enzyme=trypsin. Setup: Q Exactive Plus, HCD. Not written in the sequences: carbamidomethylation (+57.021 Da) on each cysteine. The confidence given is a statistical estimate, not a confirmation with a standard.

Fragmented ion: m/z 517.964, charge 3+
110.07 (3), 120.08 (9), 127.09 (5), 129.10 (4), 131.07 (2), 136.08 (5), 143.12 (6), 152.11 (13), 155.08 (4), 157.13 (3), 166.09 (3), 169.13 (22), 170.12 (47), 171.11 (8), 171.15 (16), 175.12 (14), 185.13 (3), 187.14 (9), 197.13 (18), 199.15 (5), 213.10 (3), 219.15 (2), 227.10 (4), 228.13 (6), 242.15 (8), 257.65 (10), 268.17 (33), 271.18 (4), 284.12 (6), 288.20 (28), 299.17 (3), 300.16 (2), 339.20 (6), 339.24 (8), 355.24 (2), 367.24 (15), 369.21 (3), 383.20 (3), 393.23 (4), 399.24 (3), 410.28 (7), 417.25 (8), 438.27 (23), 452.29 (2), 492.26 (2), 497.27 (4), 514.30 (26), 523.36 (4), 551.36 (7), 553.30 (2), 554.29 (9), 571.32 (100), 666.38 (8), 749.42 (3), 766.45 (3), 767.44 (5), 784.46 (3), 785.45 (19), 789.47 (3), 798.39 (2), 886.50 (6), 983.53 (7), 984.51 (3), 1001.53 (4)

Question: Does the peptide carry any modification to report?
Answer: Yes, it is modified: hydroxyisobutyrylation on K9.

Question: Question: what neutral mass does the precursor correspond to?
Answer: The neutral mass is 1550.870 Da, from (m/z − 1.00728) × 3.

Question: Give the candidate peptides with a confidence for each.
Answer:
* PVAVALDTK[hydroxyisobutyryl]GPEIR | fairly confident, 90%

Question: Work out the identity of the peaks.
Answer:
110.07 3 ?
120.08 9 ?
127.09 5 internal-GP-28
129.10 4 ?
131.07 2 ?
136.08 5 ?
143.12 6 internal-VA-28
152.11 13 ?
155.08 4 internal-GP
157.13 3 internal-AL-28
166.09 3 ?
169.13 22 a2
170.12 47 ?
171.11 8 internal-VA
171.15 16 ?
175.12 14 y1
185.13 3 internal-AL
187.14 9 ?
197.13 18 b2
199.15 5 ?
213.10 3 ?
219.15 2 ?
227.10 4 internal-PE
228.13 6 ?
242.15 8 internal-AVA
257.65 10 y4(2+)
268.17 33 b3
271.18 4 y2-17
284.12 6 internal-GPE
288.20 28 y2
299.17 3 ?
300.16 2 internal-ALD
339.20 6 ?
339.24 8 ?
355.24 2 internal-AVAL
367.24 15 b4
369.21 3 internal-K[hydroxyisobutyryl]GP
383.20 3 ?
393.23 4 y6(2+)
399.24 3 y3-18
410.28 7 a5
417.25 8 y3
438.27 23 b5
452.29 2 ?
492.26 2 y8-18(2+)
497.27 4 y4-17
514.30 26 y4
523.36 4 a6
551.36 7 b6
553.30 2 ?
554.29 9 y5-17
571.32 100 y5
666.38 8 b7
749.42 3 b8-18
766.45 3 ?
767.44 5 ?
784.46 3 ?
785.45 19 y6
789.47 3 ?
798.39 2 ?
886.50 6 y7
983.53 7 y8-18
984.51 3 ?
1001.53 4 y8